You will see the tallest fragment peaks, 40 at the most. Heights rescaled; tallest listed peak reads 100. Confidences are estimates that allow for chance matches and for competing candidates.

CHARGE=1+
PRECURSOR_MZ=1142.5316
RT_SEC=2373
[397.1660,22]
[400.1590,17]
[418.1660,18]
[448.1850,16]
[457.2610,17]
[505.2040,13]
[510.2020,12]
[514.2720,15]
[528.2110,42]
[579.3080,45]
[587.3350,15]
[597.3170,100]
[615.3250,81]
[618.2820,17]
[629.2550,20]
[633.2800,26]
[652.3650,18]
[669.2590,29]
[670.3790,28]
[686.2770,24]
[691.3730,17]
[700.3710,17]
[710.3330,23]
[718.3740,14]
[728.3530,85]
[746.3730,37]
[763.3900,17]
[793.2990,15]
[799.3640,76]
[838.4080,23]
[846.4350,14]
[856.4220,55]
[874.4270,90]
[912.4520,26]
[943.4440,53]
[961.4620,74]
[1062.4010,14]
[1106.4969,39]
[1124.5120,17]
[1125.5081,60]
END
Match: ETLLGTMQSY
Confidence in the match: 99%
Competing matches: none in contention
Mods: none
Precursor mass error: -7.2 ppm
Share of listed intensity explained: 76%
Species: Homo sapiens
Residues whose order the peaks leave open: E1-T2
What each peak is: [(397.17, "y3"), (528.21, "y4"), (629.26, "y5"), (686.28, "y6"), (799.36, "y7"), (912.45, "y8"), (457.26, "b4"), (514.27, "b5"), (615.33, "b6"), (746.37, "b7"), (874.43, "b8"), (961.46, "b9"), (510.20, "y4-H2O"), (669.26, "y6-NH3"), (597.32, "b6-H2O"), (728.35, "b7-H2O"), (856.42, "b8-H2O"), (943.44, "b9-H2O"), (587.34, "a6"), (718.37, "a7"), (846.44, "a8"), (1124.51, "precursor-H2O"), (1125.51, "precursor-NH3"), (418.17, "int GTMQ"), (448.19, "int TMQS")]

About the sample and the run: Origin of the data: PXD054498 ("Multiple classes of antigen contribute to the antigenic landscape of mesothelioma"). The origin of the sample is Homo sapiens. Pleural effusion cells lysed; HLA class I complexes immunoprecipitated with W6/32 on Protein A resin, eluted with 10% acetic acid, filtered through a 5 kDa cutoff; Evosep One Whisper 20 SPD, timsTOF Pro 2 DDA with iRT peptides. Sample details: material: pleural effusion cells; clinical group: epithelioid malignant pleural mesothelioma; extract: HLA class I peptides (W6/32 immunoprecipitation). Enzyme: none (no digestion step). Source instrument: Bruker Daltonics timsTOF series.